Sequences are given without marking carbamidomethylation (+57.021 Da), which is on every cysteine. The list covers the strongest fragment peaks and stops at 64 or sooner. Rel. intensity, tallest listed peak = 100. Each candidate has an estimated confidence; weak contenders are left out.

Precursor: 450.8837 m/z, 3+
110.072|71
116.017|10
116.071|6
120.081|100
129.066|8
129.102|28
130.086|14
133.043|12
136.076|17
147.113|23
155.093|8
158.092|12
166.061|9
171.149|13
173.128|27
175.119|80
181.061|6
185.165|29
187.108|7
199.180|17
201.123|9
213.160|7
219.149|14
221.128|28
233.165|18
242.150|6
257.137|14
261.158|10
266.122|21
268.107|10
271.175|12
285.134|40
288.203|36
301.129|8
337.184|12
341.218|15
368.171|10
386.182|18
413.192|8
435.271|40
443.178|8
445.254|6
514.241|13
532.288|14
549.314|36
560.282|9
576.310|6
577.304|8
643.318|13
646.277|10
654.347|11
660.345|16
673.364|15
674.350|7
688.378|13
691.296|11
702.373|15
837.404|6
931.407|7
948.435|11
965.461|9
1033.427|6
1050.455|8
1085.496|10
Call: TFHQCQNFLR [firm, 99%]
Modifications: only the fixed ones | Matched intensity: 56% | Bonds covered: 6 of 9 | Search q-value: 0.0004 | Order not shown by the fragments: T1-H3, C5-Q6
Fragment ions: H immonium at 110.072, F immonium at 120.081, C(cam) immonium at 133.043, y1-17 at 158.092, y1 at 175.119, a2 at 221.128, internal-FL-28 at 233.165, internal-FL at 261.158, y2-17 at 271.175, internal-FH at 285.134, y2 at 288.203, b3-18 at 368.171, b3 at 386.182, internal-FHQ at 413.192, y3 at 435.271, b4 at 514.241, y4-17 at 532.288, y4 at 549.314, y5-17 at 660.345, y6 at 837.404, y7-17 at 948.435, y7 at 965.461, y8-17 at 1085.496

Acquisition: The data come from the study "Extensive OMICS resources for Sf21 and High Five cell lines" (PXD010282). Species listed for the study: Spodoptera frugiperda and Trichoplusia ni. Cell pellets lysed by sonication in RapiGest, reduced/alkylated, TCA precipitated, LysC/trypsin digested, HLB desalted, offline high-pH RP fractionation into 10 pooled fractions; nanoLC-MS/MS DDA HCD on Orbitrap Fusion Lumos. Conditions of this sample: strain: Sf21; material: cells; extract: tryptic peptides, high pH reversed-phase prefractionated; method: MaxQuant Andromeda peak list, HCD FTMS. Digested with trypsin. Processing: isotope clusters collapsed and converted to charge 1; other peaks left as measured.